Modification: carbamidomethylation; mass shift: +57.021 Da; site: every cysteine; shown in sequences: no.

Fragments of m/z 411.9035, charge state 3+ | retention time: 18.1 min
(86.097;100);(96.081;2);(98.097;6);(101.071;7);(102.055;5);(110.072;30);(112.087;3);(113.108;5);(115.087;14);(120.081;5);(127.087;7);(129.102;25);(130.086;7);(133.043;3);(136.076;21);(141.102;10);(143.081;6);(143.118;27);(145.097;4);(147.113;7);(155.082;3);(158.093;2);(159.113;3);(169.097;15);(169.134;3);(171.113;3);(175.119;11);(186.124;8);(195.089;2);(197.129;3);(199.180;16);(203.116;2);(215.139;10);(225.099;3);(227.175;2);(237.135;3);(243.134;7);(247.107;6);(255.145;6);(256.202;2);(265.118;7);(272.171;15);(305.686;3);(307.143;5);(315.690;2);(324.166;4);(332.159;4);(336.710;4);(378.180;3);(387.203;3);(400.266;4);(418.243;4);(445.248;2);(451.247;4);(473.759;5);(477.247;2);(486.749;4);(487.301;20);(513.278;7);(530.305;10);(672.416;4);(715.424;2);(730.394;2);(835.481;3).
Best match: LGDLGYKAAGIR
Confidence: 40%
Alternatives: something unlisted 60%
Fragment annotation:
86.097 L/I immonium
112.087 R-NH3 immonium
136.076 Y immonium
143.118 a2
158.093 y1-NH3
171.113 b2
175.119 y1
418.243 y8++
445.248 b9++
473.759 b10++
487.301 y5
530.305 b11++
835.481 y8

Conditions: Protease for the digest: trypsin. Fragmentation method: HCD.